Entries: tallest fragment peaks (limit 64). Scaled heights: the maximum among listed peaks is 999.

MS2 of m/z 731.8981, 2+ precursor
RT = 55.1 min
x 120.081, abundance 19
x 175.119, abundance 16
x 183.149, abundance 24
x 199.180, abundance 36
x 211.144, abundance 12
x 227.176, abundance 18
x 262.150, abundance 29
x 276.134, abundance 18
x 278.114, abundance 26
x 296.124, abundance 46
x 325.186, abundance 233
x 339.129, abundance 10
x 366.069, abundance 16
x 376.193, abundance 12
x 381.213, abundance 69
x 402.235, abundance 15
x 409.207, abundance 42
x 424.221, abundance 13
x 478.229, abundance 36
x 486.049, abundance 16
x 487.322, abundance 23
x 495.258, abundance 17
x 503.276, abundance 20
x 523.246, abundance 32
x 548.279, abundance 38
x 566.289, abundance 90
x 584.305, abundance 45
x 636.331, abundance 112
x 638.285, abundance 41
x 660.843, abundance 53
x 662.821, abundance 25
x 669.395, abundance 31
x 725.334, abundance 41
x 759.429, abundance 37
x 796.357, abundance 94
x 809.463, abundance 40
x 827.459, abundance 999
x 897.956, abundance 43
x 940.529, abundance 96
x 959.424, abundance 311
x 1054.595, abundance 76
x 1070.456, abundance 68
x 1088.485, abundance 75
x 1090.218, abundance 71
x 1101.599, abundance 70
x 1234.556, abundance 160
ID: [Gln->pyro-Glu]-QSPINIPLNTSAPK (fairly confident, 90%)
Mods: cyclisation to pyroglutamate on the N-terminus | Elemental formula: C65H107N17O21 | Explained intensity: 56% | Bond coverage: 6 of 13 | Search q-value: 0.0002 | Protein match: Carbonic anhydrase (CAH3, Q39588) | Organism: Chlamydomonas reinhardtii | Precursor neutral mass: 1461.782 Da | Order not shown by the fragments: Q1-P3, P7-N9, S11-K14
Assignments: y4 at 402.235, y5 at 503.276, y8 at 827.459, y9 at 940.529, y10 at 1054.595, b3 at 296.124, b4 at 409.207, b5 at 523.246, b6 at 636.331, y8-H2O at 809.463, b3-H2O at 278.114, a4 at 381.213, a5 at 495.258, int. PI-CO at 183.149, int. PI at 211.144, int. PIN at 325.186, int. PLNTSA at 584.305

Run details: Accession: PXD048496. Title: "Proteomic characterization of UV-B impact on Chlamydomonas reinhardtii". The sample was taken from Chlamydomonas reinhardtii. Conditions of this sample: material: cells, membrane-enriched pellet; treatment: UV-B; time: 16 h; medium: High Salt Medium. Protein digestion was performed with trypsin. Which instrument? Q Exactive HF.